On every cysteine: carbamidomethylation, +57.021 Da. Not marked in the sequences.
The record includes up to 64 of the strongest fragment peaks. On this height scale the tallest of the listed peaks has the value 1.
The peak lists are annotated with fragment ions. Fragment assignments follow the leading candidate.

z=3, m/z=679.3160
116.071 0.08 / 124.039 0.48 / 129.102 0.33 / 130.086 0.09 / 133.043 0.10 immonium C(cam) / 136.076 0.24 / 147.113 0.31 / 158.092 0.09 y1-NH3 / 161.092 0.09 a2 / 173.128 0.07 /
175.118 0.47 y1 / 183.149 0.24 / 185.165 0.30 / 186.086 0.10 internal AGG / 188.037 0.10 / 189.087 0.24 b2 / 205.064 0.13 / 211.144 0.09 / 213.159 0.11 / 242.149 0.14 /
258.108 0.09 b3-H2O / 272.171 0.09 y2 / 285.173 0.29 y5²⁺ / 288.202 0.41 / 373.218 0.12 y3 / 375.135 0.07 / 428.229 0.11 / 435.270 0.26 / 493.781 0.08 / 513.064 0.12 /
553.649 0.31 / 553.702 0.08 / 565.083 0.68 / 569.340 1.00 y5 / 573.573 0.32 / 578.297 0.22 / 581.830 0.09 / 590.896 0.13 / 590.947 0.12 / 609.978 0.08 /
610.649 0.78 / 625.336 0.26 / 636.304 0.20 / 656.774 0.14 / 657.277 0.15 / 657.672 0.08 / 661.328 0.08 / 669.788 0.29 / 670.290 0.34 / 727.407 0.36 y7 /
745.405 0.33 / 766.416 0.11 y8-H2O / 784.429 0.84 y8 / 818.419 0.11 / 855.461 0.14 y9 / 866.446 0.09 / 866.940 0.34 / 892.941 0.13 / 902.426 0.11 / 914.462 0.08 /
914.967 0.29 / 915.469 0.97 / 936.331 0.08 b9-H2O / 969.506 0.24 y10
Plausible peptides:
1) TSSTCSNESLNAGGTPVTPR (fairly high)
Share of listed intensity explained: 30%
Bonds covered: 9 of 19
Source protein: TBC1 domain family member 4 (Tbc1d4, Q8BYJ6)
Location: 756-775
Protein's organism: Mus musculus
Neutral mass: 2034.926 Da
Residues whose order the peaks leave open: T1-S2, S3-L10, G14-T15, P16-V17

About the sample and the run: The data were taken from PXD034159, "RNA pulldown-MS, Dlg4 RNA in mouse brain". The sample comes from Mus musculus. Sample details: material: brain lysate; extract: RNA pulldown eluate (biotin elution). Proteins were digested with trypsin. Measured on Q Exactive HF.